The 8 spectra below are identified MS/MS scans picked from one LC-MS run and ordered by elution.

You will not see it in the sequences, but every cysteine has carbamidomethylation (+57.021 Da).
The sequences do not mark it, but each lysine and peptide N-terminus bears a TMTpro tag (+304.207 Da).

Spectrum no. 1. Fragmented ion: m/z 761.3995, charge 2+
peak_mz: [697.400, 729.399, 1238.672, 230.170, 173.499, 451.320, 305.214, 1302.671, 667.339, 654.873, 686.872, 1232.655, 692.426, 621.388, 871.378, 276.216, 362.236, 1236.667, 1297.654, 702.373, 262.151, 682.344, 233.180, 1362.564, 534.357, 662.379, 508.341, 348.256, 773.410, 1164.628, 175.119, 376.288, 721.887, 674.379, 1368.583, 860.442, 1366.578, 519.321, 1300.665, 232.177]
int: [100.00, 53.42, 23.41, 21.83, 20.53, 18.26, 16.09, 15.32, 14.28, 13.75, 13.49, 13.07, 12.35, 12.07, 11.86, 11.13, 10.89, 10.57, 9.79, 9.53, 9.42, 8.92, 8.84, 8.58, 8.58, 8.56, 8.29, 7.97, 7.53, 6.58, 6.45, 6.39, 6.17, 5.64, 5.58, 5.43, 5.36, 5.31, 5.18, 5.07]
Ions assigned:
451.320 y1 +K
362.236 b1 +G
534.357 y2-64
621.388 y3-64
692.426 y4-64
702.373 b4-64
773.410 b5-64
860.442 b6-64
729.399 parent-64^2+
305.214 cleaved tag
Rank 1: GM(+15.99)QEASM(+15.99)K [90%]
Mods: oxidation on M2 and oxidation on M7 | Elemental formula: C50[13C]14H110N12[15N]4O21S2 | Precursor error: +1.3 ppm

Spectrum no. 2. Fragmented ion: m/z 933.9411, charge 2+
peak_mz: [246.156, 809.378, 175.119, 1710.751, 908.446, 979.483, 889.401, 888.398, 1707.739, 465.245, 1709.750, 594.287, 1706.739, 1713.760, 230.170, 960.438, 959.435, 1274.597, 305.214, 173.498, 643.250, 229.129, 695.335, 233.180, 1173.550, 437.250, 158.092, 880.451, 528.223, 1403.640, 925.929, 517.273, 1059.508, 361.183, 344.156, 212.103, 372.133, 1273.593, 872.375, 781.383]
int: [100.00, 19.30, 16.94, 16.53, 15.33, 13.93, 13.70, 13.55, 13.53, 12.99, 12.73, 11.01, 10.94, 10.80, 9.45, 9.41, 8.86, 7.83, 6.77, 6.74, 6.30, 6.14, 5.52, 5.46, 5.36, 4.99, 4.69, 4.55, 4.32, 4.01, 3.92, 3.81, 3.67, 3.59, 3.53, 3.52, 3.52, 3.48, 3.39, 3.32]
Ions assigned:
175.119 y1 +R
246.156 y2 +A
361.183 y3 +D
517.273 y5 +GV
888.398 y8 +PNC
959.435 y9 +A
1273.593 y12 +TNV
465.245 b1 +C
594.287 b2 +E
695.335 b3 +T
809.378 b4 +N
908.446 b5 +V
979.483 b6 +A
158.092 y1-17
229.129 y2-17
344.156 y3-17
1059.508 b7-17
1173.550 b8-17
437.250 a1
781.383 a4
880.451 a5
212.103 internal PN
372.133 internal PNC
528.223 internal PNCGV
643.250 internal PNCGVD
305.214 cleaved tag
889.401 y8 isotope
960.438 y9 isotope
Rank 1: CETNVAPNCGVDAR [99%]
Mods: only the fixed ones | Elemental formula: C68[13C]7H124N22[15N]2O27S2 | Precursor error: -0.4 ppm

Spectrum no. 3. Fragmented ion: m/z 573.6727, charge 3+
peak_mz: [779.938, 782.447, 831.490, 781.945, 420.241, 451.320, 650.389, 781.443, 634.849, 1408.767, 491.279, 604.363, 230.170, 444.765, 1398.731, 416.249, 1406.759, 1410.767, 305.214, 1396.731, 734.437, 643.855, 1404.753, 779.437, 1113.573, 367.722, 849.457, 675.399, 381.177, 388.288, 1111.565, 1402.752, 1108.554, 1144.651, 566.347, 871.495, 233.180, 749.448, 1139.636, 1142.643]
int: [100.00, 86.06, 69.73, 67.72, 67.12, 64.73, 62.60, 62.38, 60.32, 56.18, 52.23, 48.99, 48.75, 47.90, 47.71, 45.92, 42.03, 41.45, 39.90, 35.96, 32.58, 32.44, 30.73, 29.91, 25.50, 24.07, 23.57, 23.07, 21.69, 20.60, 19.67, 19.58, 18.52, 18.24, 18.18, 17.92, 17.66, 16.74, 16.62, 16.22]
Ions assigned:
451.320 y1 +K
566.347 y2 +D
734.437 y4 +PA
367.722 y4^2+
831.490 y5 +P
416.249 y5^2+
650.389 y10^2+
420.241 b1 +D
491.279 b2 +A
604.363 b3 +I
675.399 b4 +A
444.765 b6^2+ +GR
634.849 b10^2+
871.495 b6-17
381.177 internal PPAD
305.214 cleaved tag
Rank 1: DAIAGRPPADK [99%]
Mods: only the fixed ones | Elemental formula: C63[13C]14H129N17[15N]4O22 | Precursor error: -0.5 ppm

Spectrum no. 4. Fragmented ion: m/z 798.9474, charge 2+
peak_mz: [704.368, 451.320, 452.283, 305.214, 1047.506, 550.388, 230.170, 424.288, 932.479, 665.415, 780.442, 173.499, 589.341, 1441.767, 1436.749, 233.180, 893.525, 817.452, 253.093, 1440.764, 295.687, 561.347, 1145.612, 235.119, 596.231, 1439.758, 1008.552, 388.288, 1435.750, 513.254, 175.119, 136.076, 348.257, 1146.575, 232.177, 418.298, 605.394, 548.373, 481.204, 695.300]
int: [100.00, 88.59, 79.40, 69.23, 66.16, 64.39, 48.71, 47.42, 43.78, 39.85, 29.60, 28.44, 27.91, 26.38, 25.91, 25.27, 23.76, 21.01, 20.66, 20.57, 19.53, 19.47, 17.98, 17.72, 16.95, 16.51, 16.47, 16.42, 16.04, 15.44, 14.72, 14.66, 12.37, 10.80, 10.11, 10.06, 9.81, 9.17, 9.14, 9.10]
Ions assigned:
451.320 y1 +K
550.388 y2 +V
665.415 y3 +D
780.442 y4 +D
893.525 y5 +I
1008.552 y6 +D
1145.612 y7 +H
452.283 b1 +F
589.341 b2 +H
704.368 b3 +D
817.452 b4 +I
932.479 b5 +D
1047.506 b6 +D
1146.575 b7 +V
424.288 a1
561.347 a2
253.093 internal HD
481.204 internal HDID
305.214 cleaved tag
Rank 1: FHDIDDVK [99%]
Mods: only the fixed ones | Elemental formula: C60[13C]14H115N13[15N]4O21 | Precursor error: -0.1 ppm

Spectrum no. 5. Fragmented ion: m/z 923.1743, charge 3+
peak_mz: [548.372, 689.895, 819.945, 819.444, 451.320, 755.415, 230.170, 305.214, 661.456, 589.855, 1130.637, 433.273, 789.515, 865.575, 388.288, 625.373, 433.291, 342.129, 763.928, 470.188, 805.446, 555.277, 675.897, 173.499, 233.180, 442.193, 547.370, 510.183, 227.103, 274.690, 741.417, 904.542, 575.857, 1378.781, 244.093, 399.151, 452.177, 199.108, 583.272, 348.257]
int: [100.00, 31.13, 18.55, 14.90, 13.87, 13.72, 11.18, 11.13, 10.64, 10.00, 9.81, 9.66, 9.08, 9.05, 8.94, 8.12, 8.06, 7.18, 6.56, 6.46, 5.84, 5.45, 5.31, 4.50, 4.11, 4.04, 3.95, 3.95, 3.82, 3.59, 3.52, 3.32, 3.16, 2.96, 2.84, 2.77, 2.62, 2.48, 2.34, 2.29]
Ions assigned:
451.320 y1 +K
548.372 y2 +P
274.690 y2^2+
661.456 y3 +L
789.515 y5 +GA
904.542 y6 +D
1130.637 y8 +PE
433.273 b1 +Q
865.575 b2 +K
433.291 b2^2+
589.855 b5^2+ +PSE
625.373 b6^2+ +A
1378.781 b7 +E
689.895 b7^2+
755.415 b8^2+ +M
819.444 b9^2+ +Q
199.108 internal PE-28
227.103 internal PE
244.093 internal DGA
342.129 internal PED
399.151 internal PEDG
470.188 internal QPED
583.272 internal PEDGAL
305.214 cleaved tag
819.945 b9^2+ isotope
Rank 1: QKPSEAEMQPEDGALPK [99%]
Mods: only the fixed ones | Elemental formula: C102[13C]21H202N24[15N]6O38S | Precursor error: -1.2 ppm

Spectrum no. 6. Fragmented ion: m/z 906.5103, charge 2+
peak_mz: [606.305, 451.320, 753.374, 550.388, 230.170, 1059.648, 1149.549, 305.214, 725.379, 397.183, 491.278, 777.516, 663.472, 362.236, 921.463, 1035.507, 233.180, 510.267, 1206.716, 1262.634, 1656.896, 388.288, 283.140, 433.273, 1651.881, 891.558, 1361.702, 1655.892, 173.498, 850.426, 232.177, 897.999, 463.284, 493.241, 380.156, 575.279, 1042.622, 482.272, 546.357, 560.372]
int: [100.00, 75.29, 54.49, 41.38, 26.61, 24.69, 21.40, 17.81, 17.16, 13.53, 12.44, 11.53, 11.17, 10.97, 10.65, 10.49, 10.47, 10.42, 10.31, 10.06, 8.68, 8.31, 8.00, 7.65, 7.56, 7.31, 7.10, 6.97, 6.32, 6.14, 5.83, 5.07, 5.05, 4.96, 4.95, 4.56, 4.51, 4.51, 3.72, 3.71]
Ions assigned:
451.320 y1 +K
550.388 y2 +V
663.472 y3 +I
777.516 y4 +N
891.558 y5 +N
1059.648 y7 +PA
1206.716 y8 +F
362.236 b1 +G
491.278 b2 +E
606.305 b3 +D
753.374 b4 +F
850.426 b5 +P
921.463 b6 +A
1035.507 b7 +N
1149.549 b8 +N
1262.634 b9 +I
1361.702 b10 +V
1042.622 y7-17
463.284 a2
725.379 a4
897.999 parent-17^2+
283.140 internal PAN
397.183 internal PANN
510.267 internal PANNI
305.214 cleaved tag
Rank 1: GEDFPANNIVK [99%]
Mods: only the fixed ones | Elemental formula: C69[13C]14H132N16[15N]4O24 | Precursor error: -0.8 ppm

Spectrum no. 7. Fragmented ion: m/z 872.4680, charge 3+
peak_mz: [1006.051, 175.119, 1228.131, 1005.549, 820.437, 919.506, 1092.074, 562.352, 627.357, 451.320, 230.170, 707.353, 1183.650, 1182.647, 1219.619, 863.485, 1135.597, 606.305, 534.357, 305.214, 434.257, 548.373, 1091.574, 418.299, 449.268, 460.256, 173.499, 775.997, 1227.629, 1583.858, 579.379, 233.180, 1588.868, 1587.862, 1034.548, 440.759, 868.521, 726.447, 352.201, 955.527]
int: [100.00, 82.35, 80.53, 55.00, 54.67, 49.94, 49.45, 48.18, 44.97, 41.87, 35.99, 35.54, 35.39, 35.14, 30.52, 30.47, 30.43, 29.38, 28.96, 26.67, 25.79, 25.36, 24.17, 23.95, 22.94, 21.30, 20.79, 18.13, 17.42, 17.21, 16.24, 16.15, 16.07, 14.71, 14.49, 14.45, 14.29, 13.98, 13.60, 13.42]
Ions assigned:
175.119 y1 +R
627.357 y5
440.759 y7^2+ +PR
1005.549 y18^2+
1091.574 y20^2+ +GD
434.257 b1 +E
606.305 b3 +GD
707.353 b4 +T
820.437 b5 +L
919.506 b6 +V
863.485 y7-17
1034.548 y9-17
1135.597 y10-17
305.214 cleaved tag
1006.051 y18^2+ isotope
1092.074 y20^2+ isotope
Rank 1: EGDTLVLTCAVTGNPRPNQIR [90%]
Mods: only the fixed ones | Elemental formula: C104[13C]7H188N32[15N]2O36S | Precursor error: -0.0 ppm

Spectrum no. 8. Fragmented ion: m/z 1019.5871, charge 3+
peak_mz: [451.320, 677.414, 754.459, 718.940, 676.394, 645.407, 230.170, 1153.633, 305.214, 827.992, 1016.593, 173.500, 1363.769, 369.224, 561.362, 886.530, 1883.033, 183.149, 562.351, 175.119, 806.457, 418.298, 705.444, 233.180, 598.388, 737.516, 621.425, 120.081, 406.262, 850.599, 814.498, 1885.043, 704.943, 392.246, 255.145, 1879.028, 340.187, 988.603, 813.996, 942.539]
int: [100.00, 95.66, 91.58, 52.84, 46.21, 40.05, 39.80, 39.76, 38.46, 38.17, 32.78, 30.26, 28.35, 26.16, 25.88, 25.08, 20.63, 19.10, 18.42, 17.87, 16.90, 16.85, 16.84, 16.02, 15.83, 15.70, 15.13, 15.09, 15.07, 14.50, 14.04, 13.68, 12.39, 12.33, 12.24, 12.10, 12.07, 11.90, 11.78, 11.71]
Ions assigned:
451.320 y1 +K
677.414 y3 +PE
806.457 y4 +E
1016.593 y6 +PI
737.516 b1 +K
850.599 b2 +L
561.362 b5^2+ +PSS
645.407 b7^2+ +PA
718.940 b8^2+ +F
754.459 b9^2+ +A
827.992 b10^2+ +F
562.351 y2-18
340.187 internal EPI
120.081 imm(F)
305.214 cleaved tag
Rank 1: KLPSSPAFAFVSAEPIEPEK [99%]
Mods: only the fixed ones | Elemental formula: C124[13C]21H229N25[15N]6O39 | Precursor error: -0.7 ppm

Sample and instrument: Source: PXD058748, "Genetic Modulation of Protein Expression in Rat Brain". The origin of the sample is Rattus norvegicus. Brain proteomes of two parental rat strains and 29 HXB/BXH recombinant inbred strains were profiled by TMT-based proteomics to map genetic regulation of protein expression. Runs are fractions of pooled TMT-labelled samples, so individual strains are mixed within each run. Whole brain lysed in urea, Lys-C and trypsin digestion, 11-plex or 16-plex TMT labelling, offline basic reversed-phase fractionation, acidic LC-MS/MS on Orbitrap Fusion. Sample details: material: whole brain. The peptides result from digestion with trypsin. The fragmentation method was HCD, and the measurements were made on Orbitrap Fusion.